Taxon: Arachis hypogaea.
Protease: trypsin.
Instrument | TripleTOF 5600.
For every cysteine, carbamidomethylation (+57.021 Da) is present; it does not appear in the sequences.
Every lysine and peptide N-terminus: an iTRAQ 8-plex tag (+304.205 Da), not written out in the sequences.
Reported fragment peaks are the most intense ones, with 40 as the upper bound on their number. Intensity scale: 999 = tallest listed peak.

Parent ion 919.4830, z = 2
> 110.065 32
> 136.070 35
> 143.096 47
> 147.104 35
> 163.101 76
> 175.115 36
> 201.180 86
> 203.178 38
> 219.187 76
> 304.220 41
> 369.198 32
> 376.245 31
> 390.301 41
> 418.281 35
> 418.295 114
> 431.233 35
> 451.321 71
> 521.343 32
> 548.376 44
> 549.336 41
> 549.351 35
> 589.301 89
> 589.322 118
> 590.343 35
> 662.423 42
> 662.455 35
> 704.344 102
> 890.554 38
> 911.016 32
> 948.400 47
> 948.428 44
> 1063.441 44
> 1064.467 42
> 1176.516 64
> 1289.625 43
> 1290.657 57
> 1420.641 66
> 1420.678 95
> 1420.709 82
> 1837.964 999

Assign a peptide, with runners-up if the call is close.
IMLIDEDDGTGAQR
Estimated probability: 99%

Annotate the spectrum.
y4 431.233
y6 589.301
y7 704.344
y9 948.400
y10 1063.441
y11 1176.516
y13 1420.641
b1 418.295
b2 549.336
b3 662.423
a1 390.301
a2 521.343

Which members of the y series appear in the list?
y4, y6, y7, y9, y10, y11 and y13.

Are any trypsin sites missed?
No missed sites.

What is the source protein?
Protein argonaute (Ahy_A05g022602, A0A445D151), residues 279 to 292; the same sequence is also encoded elsewhere (other genes: 1).

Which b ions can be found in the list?
b1, b2 and b3.